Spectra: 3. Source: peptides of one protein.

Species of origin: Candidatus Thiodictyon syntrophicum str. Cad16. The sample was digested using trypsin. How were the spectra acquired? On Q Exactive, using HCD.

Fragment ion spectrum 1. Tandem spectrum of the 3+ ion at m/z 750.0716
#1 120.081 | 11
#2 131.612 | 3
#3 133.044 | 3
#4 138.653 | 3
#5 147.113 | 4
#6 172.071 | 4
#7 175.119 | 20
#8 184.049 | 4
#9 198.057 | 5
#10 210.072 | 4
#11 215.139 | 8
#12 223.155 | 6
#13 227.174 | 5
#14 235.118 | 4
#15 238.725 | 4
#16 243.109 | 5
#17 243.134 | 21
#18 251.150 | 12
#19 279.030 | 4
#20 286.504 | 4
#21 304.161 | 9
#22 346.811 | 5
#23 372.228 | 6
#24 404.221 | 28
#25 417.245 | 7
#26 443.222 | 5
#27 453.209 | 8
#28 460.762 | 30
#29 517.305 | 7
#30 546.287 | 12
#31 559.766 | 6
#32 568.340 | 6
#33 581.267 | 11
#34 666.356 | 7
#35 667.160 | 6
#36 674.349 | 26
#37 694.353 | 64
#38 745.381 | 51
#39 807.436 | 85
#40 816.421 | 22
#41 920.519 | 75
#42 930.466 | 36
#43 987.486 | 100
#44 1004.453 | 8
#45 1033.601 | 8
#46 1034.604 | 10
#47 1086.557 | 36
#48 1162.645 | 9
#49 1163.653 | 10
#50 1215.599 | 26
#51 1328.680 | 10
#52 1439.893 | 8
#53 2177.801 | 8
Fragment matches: y(1) (175.12); y(2) (304.16); y(3) (417.25); y(4) (546.29); y(5) (674.35); y(6) (745.38); y(7) (816.42); y(8) (930.47); y(9) (987.49); y(10) (1086.56); y(11) (1215.60); y(12) (1328.68); b(2) (251.15); b(6) (581.27); b(7) (694.35); b(8) (807.44); b(8)^2 (404.22); b(9) (920.52); b(9)^2 (460.76); b(10) (1033.60); b(10)^2 (517.31); b(11) (1162.65); a(2) (223.16); a(7) (666.36); internal GN (172.07); internal LE-CO (215.14); internal IL (227.17); internal GNA (243.11); internal LE (243.13); b(10) isotope (1034.60); b(11) isotope (1163.65)
Rank 1: HLSEGGILILEVGNAAQELER
Est. probability: 99%

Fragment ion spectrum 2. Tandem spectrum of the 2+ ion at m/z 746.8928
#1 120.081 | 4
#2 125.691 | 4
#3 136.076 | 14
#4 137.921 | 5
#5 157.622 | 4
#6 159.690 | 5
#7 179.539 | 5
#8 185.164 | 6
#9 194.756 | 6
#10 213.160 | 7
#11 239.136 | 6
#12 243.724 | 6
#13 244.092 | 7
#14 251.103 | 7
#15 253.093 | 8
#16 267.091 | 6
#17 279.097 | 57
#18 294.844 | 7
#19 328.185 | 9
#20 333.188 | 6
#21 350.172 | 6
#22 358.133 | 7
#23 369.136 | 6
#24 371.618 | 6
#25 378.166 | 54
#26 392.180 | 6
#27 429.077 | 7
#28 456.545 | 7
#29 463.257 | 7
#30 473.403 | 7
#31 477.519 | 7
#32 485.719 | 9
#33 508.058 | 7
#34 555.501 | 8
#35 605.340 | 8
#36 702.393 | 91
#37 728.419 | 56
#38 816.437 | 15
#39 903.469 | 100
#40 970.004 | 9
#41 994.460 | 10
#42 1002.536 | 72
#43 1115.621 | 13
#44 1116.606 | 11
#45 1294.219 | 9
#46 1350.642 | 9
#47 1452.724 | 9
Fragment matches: y(5) (605.34); y(6) (702.39); y(7) (816.44); y(8) (903.47); y(9) (1002.54); y(10) (1115.62); b(2) (279.10); b(3) (378.17); a(2) (251.10); a(3) (350.17); internal VI-CO (185.16); internal VI (213.16); internal DVI (328.19); immonium Y (136.08)
Rank 1: YDVIVSNPPYVAR
Est. probability: 99%

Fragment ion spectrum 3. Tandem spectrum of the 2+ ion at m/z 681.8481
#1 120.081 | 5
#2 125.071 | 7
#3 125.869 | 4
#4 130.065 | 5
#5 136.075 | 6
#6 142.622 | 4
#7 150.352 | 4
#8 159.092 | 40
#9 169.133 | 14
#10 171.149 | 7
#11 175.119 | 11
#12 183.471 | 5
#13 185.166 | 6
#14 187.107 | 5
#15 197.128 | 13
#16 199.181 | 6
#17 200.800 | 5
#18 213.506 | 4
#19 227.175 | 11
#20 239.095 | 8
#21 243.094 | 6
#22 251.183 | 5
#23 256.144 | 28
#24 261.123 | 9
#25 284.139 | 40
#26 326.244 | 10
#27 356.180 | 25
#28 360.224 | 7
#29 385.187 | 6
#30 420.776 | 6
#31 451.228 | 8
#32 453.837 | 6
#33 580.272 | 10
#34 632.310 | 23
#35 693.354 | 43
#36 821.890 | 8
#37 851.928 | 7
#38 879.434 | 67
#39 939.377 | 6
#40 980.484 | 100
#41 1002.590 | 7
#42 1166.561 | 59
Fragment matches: y(1) (175.12); y(3) (451.23); y(4) (580.27); y(5) (693.35); y(6) (879.43); y(7) (980.48); y(8) (1166.56); y(9)^2 (632.31); b(2) (197.13); a(2) (169.13); internal PW-CO (256.14); internal PW (284.14); internal PWT (385.19); immonium F (120.08); immonium W (159.09)
Rank 1: VPWTWLEFER
Est. probability: 99%

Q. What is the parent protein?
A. Ribosomal protein uL3 glutamine methyltransferase (prmB, A0A2K8UAJ9).

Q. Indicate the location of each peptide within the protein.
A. YDVIVSNPPYVAR (197-209), HLSEGGILILEVGNAAQELER (247-267), VPWTWLEFER (272-281).

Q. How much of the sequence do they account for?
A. Together they cover 44 out of 304 residues (14%).